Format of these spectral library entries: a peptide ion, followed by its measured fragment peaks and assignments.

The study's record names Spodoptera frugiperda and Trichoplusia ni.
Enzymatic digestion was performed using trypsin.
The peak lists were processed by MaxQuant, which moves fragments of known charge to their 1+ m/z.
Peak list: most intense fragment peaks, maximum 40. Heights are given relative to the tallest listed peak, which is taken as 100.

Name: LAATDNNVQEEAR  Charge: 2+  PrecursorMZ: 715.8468
<pre>
m_z:143.082; ab:8; id:int(AA)
m_z:145.097; ab:9; id:int(AT-CO)
m_z:155.082; ab:7; id:int(AT-H2O)
m_z:157.134; ab:57; id:a2
m_z:173.092; ab:18; id:int(AT)
m_z:175.119; ab:28; id:y1
m_z:185.129; ab:100; id:b2
m_z:187.072; ab:8
m_z:201.087; ab:9; id:int(EA)
m_z:232.140; ab:6
m_z:246.156; ab:37; id:y2
m_z:256.166; ab:20; id:b3
m_z:258.109; ab:21; id:int(QE)
m_z:270.109; ab:9
m_z:341.218; ab:9
m_z:375.199; ab:21; id:y3
m_z:504.242; ab:28; id:y4
m_z:569.253; ab:7; id:b6-NH3
m_z:603.282; ab:13
m_z:614.289; ab:10; id:y5-H2O
m_z:615.277; ab:18; id:y5-NH3
m_z:632.300; ab:64; id:y5
m_z:642.283; ab:7
m_z:674.321; ab:15
m_z:731.369; ab:36; id:y6
m_z:745.359; ab:18
m_z:816.396; ab:31
m_z:835.395; ab:10
m_z:845.412; ab:29; id:y7
m_z:915.465; ab:15
m_z:942.429; ab:9; id:y8-NH3
m_z:959.454; ab:51; id:y8
m_z:1057.457; ab:9; id:y9-NH3
m_z:1074.482; ab:47; id:y9
m_z:1101.529; ab:11
m_z:1158.507; ab:7; id:y10-NH3
m_z:1175.530; ab:41; id:y10
m_z:1229.557; ab:12
m_z:1246.565; ab:34; id:y11
m_z:1317.605; ab:9; id:y12
</pre>
Probability correct: 99%

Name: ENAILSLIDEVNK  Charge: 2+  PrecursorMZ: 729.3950
<pre>
m_z:110.072; ab:17
m_z:120.081; ab:59
m_z:129.102; ab:43; id:y1-H2O
m_z:130.087; ab:18; id:y1-NH3
m_z:136.076; ab:71
m_z:147.113; ab:34; id:y1
m_z:157.134; ab:15
m_z:175.119; ab:34
m_z:187.144; ab:22
m_z:199.180; ab:19
m_z:201.124; ab:29; id:int(LS)
m_z:215.139; ab:18
m_z:226.082; ab:52; id:b2-H2O
m_z:226.117; ab:14
m_z:229.118; ab:20; id:int(ID)
m_z:243.131; ab:15
m_z:244.093; ab:65; id:b2
m_z:245.075; ab:24; id:int(DE)
m_z:249.159; ab:17
m_z:261.156; ab:49; id:y2
m_z:263.139; ab:18
m_z:269.124; ab:34
m_z:292.093; ab:15
m_z:296.197; ab:19
m_z:297.119; ab:78; id:b3-H2O
m_z:315.130; ab:100; id:b3
m_z:358.161; ab:16; id:int(IDE)
m_z:360.226; ab:18; id:y3
m_z:365.181; ab:20
m_z:382.208; ab:25
m_z:383.191; ab:19
m_z:410.204; ab:16; id:b4-H2O
m_z:428.214; ab:13; id:b4
m_z:489.267; ab:21; id:y4
m_z:604.295; ab:30; id:y5
m_z:717.380; ab:27; id:y6
m_z:830.461; ab:23; id:y7
m_z:917.493; ab:54; id:y8
m_z:965.477; ab:19
m_z:1030.579; ab:59; id:y9
</pre>
Probability correct: 99%

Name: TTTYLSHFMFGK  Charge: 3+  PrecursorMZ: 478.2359
<pre>
m_z:110.072; ab:38; id:imm H
m_z:112.076; ab:14
m_z:120.081; ab:100; id:imm F
m_z:129.102; ab:33; id:y1-H2O
m_z:130.086; ab:87; id:y1-NH3
m_z:136.076; ab:39; id:imm Y
m_z:147.113; ab:26; id:y1
m_z:155.082; ab:11
m_z:157.097; ab:24
m_z:173.092; ab:11
m_z:175.108; ab:35; id:a2
m_z:175.120; ab:19
m_z:185.092; ab:14; id:b2-H2O
m_z:185.165; ab:26
m_z:186.124; ab:8; id:y2-H2O
m_z:203.103; ab:18; id:b2
m_z:204.134; ab:24; id:y2
m_z:225.098; ab:13; id:int(SH)
m_z:226.155; ab:14
m_z:237.123; ab:59; id:int(TY-CO)
m_z:249.160; ab:11
m_z:262.140; ab:17
m_z:265.118; ab:20; id:int(TY)
m_z:285.135; ab:10; id:int(HF)
m_z:351.203; ab:19; id:y3
m_z:372.166; ab:14; id:int(SHF)
m_z:409.208; ab:18
m_z:482.244; ab:15; id:y4
m_z:522.293; ab:10
m_z:609.324; ab:21
m_z:629.306; ab:18; id:y5
m_z:702.451; ab:12
m_z:766.352; ab:9
m_z:766.369; ab:13; id:y6
m_z:853.401; ab:33; id:y7
m_z:882.539; ab:16
m_z:966.487; ab:22; id:y8
m_z:1129.548; ab:9; id:y9
m_z:1143.664; ab:92
m_z:1256.750; ab:31
</pre>
Probability correct: 99%

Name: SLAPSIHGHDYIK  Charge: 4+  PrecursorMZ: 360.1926
<pre>
m_z:110.072; ab:14; id:imm H
m_z:120.081; ab:100
m_z:128.107; ab:6
m_z:129.102; ab:16; id:y1-H2O
m_z:130.086; ab:16; id:y1-NH3
m_z:136.076; ab:10; id:imm Y
m_z:141.102; ab:6
m_z:147.113; ab:21; id:y1
m_z:157.134; ab:6
m_z:173.129; ab:73; id:a2
m_z:175.119; ab:20
m_z:183.149; ab:9
m_z:185.092; ab:6
m_z:191.118; ab:30
m_z:199.180; ab:8
m_z:201.123; ab:9; id:b2
m_z:219.113; ab:10
m_z:260.197; ab:6; id:y2
m_z:271.177; ab:5
m_z:288.203; ab:7
m_z:357.249; ab:9
m_z:387.272; ab:7
m_z:484.289; ab:6
m_z:491.189; ab:5
m_z:491.280; ab:11
m_z:501.314; ab:47
m_z:508.215; ab:8
m_z:572.351; ab:36
m_z:587.305; ab:5
m_z:604.366; ab:6
m_z:621.299; ab:17
m_z:647.290; ab:6
m_z:675.350; ab:6; id:y5
m_z:732.368; ab:11; id:y6
m_z:744.342; ab:18
m_z:869.427; ab:23; id:y7
m_z:879.411; ab:9
m_z:907.406; ab:9
m_z:1069.544; ab:10; id:y9
m_z:1166.597; ab:17; id:y10
</pre>
Probability correct: 99%